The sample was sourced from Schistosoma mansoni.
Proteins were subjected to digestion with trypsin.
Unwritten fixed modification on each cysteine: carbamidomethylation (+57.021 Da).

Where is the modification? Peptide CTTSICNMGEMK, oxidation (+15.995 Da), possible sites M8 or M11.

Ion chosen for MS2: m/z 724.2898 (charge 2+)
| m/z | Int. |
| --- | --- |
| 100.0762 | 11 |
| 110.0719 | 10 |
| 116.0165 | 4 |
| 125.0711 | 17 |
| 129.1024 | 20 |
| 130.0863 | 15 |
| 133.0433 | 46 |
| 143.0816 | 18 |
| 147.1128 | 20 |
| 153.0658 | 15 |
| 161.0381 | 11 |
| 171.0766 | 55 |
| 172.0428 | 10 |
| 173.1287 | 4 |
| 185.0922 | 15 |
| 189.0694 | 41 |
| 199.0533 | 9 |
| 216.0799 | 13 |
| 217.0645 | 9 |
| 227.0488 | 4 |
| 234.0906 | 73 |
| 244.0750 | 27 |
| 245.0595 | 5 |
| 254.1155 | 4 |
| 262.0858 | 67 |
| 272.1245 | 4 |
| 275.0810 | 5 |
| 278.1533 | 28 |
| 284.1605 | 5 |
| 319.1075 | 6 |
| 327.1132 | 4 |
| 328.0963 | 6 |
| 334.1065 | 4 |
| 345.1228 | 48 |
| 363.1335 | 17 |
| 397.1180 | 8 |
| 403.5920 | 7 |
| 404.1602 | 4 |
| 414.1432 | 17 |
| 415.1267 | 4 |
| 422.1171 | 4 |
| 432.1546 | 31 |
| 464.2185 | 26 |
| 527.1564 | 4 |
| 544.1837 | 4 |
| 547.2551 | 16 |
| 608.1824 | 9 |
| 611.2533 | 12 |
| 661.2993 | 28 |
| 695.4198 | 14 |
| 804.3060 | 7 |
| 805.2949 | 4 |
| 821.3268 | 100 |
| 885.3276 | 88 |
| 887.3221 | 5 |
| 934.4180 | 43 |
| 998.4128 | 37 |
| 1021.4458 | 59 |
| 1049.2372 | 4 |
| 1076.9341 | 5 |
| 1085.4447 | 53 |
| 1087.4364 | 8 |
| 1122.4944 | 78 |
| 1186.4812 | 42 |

The modified residue is M8: CTTSICNM(+15.99)GEMK. The evidence from y2 at 278.1533 and y4 at 464.2185 fits M8 and not M11.

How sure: near certain, 99%
Peak labels:
y1-H2O: 129.1024
y1-NH3: 130.0863
a1: 133.0433
y1: 147.1128
a2: 234.0906
b2-H2O: 244.0750
b2: 262.0858
internal CN: 275.0810
y2: 278.1533
internal NM(+15.99)G: 319.1075
internal M(+15.99)GE: 334.1065
b3-H2O: 345.1228
b3: 363.1335
internal CNM(+15.99): 422.1171
b4-H2O: 432.1546
y4: 464.2185
y5-CH4SO: 547.2551
y5: 611.2533
y6-CH4SO: 661.2993
y7-CH4SO: 821.3268
y7: 885.3276
y8-CH4SO: 934.4180
y8: 998.4128
y9-CH4SO: 1021.4458
y9: 1085.4447
y10-CH4SO: 1122.4944
y10: 1186.4812